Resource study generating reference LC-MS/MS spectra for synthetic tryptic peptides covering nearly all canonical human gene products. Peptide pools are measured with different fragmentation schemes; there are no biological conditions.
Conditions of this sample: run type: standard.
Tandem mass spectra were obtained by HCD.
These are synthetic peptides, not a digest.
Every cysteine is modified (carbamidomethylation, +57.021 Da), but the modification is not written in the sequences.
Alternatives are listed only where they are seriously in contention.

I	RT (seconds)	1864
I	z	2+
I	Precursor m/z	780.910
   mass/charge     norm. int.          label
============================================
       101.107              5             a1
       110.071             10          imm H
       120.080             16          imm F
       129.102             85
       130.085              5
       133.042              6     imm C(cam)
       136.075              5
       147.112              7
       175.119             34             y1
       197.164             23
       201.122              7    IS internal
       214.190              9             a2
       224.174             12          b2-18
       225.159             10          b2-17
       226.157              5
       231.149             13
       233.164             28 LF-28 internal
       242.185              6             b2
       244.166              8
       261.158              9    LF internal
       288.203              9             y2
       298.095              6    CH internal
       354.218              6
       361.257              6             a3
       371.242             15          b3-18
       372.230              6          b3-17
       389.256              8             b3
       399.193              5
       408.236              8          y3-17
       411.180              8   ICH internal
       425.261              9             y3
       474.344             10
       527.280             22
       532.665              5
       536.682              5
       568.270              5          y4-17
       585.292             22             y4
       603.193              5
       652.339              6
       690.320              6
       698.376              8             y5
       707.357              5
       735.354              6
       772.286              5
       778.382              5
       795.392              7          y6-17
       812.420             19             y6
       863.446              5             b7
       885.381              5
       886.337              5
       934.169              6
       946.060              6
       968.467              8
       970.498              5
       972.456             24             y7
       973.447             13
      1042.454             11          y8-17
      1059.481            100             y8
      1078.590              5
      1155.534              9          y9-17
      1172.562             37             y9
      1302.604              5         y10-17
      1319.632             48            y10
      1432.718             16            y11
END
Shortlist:
#1 KLFISCNICHLR | 99%
Molecular formula: C68H113N21O17S2 | Matched intensity: 65% | Cleavages seen: 11 of 11 | Stretches of unproven order: none